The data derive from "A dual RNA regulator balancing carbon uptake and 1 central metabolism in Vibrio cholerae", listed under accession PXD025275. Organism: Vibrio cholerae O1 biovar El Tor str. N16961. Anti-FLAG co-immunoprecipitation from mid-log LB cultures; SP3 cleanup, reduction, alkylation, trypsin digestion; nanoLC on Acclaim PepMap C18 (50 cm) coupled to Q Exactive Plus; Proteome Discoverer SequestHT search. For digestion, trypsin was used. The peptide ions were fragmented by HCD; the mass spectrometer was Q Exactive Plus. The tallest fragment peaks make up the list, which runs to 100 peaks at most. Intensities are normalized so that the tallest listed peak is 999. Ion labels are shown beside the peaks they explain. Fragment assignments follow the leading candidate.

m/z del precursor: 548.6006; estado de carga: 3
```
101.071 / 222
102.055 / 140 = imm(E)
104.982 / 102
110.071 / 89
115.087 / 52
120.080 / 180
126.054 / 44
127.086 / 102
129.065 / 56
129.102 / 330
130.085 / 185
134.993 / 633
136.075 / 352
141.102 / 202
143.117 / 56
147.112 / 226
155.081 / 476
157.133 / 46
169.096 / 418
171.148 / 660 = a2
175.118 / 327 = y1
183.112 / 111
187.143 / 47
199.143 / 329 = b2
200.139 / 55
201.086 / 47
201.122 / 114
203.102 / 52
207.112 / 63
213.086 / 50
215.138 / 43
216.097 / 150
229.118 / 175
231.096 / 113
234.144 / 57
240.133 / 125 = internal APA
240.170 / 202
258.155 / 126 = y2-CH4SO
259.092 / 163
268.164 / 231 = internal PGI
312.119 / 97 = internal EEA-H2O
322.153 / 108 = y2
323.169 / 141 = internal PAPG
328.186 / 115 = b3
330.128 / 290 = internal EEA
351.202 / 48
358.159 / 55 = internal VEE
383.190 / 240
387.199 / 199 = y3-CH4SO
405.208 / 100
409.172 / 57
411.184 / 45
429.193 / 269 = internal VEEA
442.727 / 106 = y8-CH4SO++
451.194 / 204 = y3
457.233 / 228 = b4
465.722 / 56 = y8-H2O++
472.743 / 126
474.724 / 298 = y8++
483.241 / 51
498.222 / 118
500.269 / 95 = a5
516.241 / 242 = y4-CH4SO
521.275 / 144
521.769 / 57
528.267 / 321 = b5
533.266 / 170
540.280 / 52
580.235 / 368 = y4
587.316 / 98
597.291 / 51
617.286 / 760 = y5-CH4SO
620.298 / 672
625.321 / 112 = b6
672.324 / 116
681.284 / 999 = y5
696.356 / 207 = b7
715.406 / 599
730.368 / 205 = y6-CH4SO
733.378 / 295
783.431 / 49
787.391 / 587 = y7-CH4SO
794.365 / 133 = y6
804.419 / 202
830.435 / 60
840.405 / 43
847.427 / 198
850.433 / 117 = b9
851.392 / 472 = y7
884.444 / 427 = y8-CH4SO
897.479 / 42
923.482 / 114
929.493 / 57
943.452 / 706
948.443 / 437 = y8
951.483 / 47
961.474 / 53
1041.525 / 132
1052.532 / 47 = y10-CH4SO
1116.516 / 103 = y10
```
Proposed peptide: VVEEAPAPGITEEM[Oxidation]R - 0.99
Monoisotopic mass: 1642.7872 Da | Matched intensity: 49% | Bonds covered: 13 of 14 | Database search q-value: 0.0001 | Source protein: Biotin carboxylase (VC_0295, Q9KV62) | Residues: 239-253